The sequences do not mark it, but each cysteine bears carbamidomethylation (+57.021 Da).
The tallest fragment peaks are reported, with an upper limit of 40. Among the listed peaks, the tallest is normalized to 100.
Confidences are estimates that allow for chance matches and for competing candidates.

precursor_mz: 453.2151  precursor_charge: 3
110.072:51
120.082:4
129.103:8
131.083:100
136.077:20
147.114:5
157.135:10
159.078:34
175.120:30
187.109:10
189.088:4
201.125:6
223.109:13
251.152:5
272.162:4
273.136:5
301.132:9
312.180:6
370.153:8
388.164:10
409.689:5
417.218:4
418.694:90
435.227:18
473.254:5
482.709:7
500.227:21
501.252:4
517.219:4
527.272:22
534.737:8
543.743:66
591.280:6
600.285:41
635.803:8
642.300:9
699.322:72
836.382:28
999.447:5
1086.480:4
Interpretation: SAISYHGDSQHR
Estimated confidence: almost certain, 99%
Other candidates: none close
Mods: none | Molecular formula: C56H84N20O20 | Share of listed intensity explained: 90% | Backbone bonds with an ion: 10 of 11 | Protein match: Ammonium transporter Rh type C (RHCG, Q9UBD6) | Protein positions: 237-248 | Organism: Homo sapiens | Neutral mass: 1356.623 Da
Ions assigned: 110.072 [imm(H)] | 131.083 [a2] | 136.077 [imm(Y)] | 159.078 [b2] | 175.120 [y1] | 201.125 [int. IS] | 272.162 [b3] | 273.136 [int. YH-CO] | 301.132 [int. YH] | 312.180 [y2] | 370.153 [int. SYH-H2O] | 388.164 [int. SYH] | 409.689 [y7-H2O++] | 418.694 [y7++] | 435.227 [int. AISY] | 500.227 [y8++] | 501.252 [int. ISYH] | 527.272 [y4] | 534.737 [y9-H2O++] | 543.743 [y9++] | 591.280 [y10-H2O++] | 600.285 [y10++] | 635.803 [y11++] | 642.300 [y5] | 699.322 [y6] | 836.382 [y7] | 999.447 [y8] | 1086.480 [y9]

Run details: The sample is from Homo sapiens. The sample: material: saliva; clinical group: healthy; fraction: 6. Fragmentation was carried out by HCD.